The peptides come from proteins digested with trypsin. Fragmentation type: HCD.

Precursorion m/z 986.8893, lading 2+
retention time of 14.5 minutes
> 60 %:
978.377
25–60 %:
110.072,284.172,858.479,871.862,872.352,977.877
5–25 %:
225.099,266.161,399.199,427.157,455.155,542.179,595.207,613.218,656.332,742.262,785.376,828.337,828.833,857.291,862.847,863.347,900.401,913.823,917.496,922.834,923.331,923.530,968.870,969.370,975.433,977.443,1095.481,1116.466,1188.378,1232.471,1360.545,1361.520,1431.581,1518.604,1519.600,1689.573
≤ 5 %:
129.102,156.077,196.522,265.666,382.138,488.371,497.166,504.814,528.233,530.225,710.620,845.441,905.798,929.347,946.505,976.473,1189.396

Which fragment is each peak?
284.172 y2, 399.199 y3, 528.233 y4, 656.332 y5, 785.376 y6, 900.401 y7, 1116.466 y9, 1360.545 y11, 1431.581 y12, 1518.604 y13, 828.337 y14(2+), 871.862 y15(2+), 455.155 b4, 542.179 b5, 613.218 b6, 742.262 b7, 857.291 b8, 1188.378 b11, 1689.573 b15, 913.823 b16(2+), 129.102 y1-H2O, 266.161 y2-H2O, 862.847 y15-H2O(2+), 863.347 y15-NH3(2+), 595.207 b6-H2O, 427.157 a4, 977.877 p-H2O(2+), 978.377 p-NH3(2+), 225.099 SH internal, 110.072 imm H, 1519.600 y13 iso1

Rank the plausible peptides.
DDSHSAEDSEDEKEDHK (0.99)

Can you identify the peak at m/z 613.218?
The ion observed at m/z 613.218 is b6. It represents the first 6 residues (DDSHSA), charge 1+.